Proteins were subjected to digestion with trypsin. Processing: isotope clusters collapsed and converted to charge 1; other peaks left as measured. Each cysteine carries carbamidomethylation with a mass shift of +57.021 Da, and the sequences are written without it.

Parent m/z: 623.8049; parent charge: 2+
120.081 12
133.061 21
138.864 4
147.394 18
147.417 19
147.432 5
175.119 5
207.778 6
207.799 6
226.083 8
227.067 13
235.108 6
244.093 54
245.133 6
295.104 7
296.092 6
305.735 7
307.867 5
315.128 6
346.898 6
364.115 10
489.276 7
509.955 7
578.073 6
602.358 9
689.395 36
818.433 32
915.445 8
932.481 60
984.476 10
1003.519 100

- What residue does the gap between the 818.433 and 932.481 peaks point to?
  gap=114.048; residue=asparagine (N); residue mass=114.043

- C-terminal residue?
  The residue is arginine (R).

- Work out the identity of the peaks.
  1003.519 [y9] | 932.481 [y8] | 244.093 [b2] | 689.395 [y6] | 818.433 [y7] | 227.067 [b2-NH3] | 602.358 [y5] | 226.083 [b2-H2O] | 489.276 [y4] | 315.128 [b3] | 175.119 [y1]

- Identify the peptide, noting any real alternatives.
  DQANESLNSIR
Posterior probability: 99%